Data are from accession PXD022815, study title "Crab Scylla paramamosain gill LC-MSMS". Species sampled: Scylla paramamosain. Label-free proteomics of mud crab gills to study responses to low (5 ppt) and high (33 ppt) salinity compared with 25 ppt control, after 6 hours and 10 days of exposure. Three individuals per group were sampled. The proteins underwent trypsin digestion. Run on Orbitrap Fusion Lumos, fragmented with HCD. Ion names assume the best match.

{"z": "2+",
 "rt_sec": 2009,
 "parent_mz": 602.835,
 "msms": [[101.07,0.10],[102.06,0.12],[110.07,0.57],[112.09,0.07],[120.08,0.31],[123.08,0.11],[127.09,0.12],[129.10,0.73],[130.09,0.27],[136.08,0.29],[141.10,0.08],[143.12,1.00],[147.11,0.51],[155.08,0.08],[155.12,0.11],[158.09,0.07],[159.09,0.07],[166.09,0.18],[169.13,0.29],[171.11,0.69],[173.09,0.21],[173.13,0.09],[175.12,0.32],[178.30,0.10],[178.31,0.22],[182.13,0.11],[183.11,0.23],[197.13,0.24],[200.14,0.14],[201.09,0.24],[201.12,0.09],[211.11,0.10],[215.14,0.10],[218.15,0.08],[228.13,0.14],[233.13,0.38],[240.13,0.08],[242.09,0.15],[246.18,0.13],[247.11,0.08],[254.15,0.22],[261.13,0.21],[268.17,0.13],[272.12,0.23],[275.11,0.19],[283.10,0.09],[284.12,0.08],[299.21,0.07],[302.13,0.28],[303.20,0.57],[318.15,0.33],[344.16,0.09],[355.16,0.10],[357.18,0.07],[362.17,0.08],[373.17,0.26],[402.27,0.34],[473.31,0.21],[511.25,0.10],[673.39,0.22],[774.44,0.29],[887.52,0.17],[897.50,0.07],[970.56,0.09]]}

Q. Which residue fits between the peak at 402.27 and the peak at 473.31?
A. Observed difference: 71.04. Matching residue: alanine (A). Residue mass: 71.04.

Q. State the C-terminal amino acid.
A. That is lysine (K).

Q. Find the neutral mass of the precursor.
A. 1203.655 Da; that is (m/z − 1.00728) times 2.

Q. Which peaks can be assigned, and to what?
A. y1+ +K at 147.11, y2+ +V at 246.18, y3+ +G at 303.20, y4+ +V at 402.27, y5+ +A at 473.31, y7+ +AE at 673.39, y8+ +T at 774.44, y9+ +L at 887.52, b2+ +AV at 171.11, b3+ +M(ox) at 318.15, y1-H2O+ at 129.10, y1-NH3+ at 130.09, y10-CH4SO+ at 970.56, b3-CH4SO+ at 254.15, a2+ at 143.12, internal AVG at 228.13, internal AEA at 272.12, internal TAE-H2O at 284.12, internal TAE at 302.13, internal M(ox)LT-H2O at 344.16, internal EAVG at 357.18, internal M(ox)LT at 362.17, internal TAEA at 373.17, imm(E) at 102.06

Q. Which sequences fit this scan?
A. {"AVM(ox)LTAEAVGVK": 0.99}

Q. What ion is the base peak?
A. The ion observed at m/z 143.12 is a2+. It represents the first 2 residues (AV), charge 1+, minus CO.

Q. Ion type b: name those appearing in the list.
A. b2 and b3.

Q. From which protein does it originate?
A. Uncharacterized protein (O3P69_015246, A0AAW0T4L7), residues 53 to 64.

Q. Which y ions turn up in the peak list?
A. y1, y2, y3, y4, y5, y7, y8 and y9.